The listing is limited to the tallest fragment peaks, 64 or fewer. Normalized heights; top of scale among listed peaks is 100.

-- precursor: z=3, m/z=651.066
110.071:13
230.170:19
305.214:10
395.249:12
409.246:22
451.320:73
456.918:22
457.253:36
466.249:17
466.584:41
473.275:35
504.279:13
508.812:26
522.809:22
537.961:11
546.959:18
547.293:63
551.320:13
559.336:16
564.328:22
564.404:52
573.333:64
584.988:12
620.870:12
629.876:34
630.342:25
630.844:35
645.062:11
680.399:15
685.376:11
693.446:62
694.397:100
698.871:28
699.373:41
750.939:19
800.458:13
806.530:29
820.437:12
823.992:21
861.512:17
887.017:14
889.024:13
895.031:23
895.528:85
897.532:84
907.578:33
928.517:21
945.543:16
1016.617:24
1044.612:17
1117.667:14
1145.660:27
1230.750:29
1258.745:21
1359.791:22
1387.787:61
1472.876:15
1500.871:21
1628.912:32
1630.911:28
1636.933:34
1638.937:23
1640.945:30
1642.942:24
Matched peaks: 451.320 y1 +K(tmtpro), 564.404 y2 +L, 693.446 y3 +E, 806.530 y4 +I, 907.578 y5 +T, 409.246 b4++, 945.543 b5 +Q, 473.275 b5++, 1044.612 b6 +V, 522.809 b6++, 1145.660 b7 +T, 573.333 b7++, 1258.745 b8 +I, 629.876 b8++, 1387.787 b9 +E, 694.397 b9++, 1500.871 b10 +L, 750.939 b10++, 1359.791 y9-H2O, 680.399 y9-H2O++, 800.458 b4-NH3, 928.517 b5-NH3, 564.328 b7-H2O++, 620.870 b8-H2O++, 1016.617 a6, 1117.667 a7, 1230.750 a8, 1472.876 a10, 645.062 precursor-H2O+++, 305.214 whole tag
Shortlist:
  (tmtpro)-LRNEQVTIELK(tmtpro) | 99%
Mods: a TMTpro tag on the N-terminus and a TMTpro tag on K11; Elemental formula: C74[13C]14H153N19[15N]4O25; Calculated mass: 1950.1759 Da; Share of listed intensity explained: 50%; Backbone bonds with an ion: 7 of 10; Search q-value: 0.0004; Protein's organism: Saccharomyces cerevisiae; Precursor neutral mass: 1950.176 Da

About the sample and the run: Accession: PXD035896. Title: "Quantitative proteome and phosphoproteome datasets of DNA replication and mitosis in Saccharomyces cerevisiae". Species of origin: Saccharomyces cerevisiae. Digestion of the proteins employed trypsin. Note that fragmentation was by HCD.